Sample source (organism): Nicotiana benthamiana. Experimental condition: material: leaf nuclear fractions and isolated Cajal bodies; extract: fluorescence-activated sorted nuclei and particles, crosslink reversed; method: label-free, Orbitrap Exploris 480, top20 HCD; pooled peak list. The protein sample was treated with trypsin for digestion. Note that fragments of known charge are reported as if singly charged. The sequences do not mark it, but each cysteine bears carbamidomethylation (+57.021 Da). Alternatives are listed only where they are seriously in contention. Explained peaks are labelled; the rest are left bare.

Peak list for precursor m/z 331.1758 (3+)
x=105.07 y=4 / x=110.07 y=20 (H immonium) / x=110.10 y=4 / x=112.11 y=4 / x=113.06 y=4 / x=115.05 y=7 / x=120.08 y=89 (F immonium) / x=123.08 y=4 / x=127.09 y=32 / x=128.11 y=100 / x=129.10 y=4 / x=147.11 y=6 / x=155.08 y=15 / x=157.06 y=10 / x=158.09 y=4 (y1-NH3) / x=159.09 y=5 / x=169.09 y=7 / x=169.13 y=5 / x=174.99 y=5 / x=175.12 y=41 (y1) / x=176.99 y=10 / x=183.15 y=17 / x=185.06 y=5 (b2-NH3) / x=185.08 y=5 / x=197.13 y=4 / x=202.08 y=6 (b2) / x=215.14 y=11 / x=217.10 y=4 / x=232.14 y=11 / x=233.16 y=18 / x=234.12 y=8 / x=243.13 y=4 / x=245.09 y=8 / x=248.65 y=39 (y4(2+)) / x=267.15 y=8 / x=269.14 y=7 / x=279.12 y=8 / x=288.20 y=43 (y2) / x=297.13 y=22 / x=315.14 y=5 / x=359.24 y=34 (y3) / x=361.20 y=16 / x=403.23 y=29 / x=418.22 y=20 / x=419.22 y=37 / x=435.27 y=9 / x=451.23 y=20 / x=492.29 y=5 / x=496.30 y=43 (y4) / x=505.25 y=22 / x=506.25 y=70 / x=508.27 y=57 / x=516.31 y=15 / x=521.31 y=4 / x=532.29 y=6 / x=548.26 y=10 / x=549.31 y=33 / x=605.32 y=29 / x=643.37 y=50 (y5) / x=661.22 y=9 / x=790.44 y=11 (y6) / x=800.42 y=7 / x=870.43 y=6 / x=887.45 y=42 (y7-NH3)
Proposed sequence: SNFFHAIR (99%)
Chemical formula: C46H66N14O11
Precursor mass error: +2.0 ppm
Backbone bonds with an ion: 6 of 7
Precursor neutral mass: 990.506 Da